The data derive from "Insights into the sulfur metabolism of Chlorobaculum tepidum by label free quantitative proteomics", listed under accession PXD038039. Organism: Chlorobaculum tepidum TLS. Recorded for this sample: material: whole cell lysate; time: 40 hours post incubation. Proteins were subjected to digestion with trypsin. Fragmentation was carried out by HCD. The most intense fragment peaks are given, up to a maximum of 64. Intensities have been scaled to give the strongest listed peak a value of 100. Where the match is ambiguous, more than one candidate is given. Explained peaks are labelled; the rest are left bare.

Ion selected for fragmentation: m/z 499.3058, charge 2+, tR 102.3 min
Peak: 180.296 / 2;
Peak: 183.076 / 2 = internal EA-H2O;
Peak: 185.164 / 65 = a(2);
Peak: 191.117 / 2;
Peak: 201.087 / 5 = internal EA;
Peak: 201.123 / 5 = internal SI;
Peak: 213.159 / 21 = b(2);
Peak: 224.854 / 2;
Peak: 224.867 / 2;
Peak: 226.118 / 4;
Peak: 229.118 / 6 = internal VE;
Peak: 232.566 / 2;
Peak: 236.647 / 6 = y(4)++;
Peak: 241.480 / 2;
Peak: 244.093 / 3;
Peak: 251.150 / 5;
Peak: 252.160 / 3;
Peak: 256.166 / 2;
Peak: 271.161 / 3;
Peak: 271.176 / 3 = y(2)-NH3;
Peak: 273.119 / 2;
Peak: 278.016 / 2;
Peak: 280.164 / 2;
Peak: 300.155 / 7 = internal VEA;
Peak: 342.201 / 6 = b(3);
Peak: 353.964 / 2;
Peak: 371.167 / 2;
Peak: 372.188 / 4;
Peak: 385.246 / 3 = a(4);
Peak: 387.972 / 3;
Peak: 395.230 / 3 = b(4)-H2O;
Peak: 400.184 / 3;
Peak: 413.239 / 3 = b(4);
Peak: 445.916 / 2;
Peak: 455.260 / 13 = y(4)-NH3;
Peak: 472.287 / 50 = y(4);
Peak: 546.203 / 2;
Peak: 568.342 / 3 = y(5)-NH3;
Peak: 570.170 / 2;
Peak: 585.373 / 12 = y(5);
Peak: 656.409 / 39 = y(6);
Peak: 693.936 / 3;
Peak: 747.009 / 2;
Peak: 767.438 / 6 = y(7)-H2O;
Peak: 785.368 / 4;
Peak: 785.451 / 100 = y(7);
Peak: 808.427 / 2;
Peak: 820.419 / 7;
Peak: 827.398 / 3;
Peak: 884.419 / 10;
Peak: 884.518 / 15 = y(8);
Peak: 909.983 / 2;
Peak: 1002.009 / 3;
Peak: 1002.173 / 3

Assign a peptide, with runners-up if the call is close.
IVEALPSIR
Est. probability: 99%

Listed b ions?
b2, b3 and b4.

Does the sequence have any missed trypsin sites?
None were missed.

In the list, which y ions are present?
y4, y5, y6, y7 and y8.

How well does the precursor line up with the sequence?
Referenced to the computed m/z of 499.3057, the error is +0.3 ppm.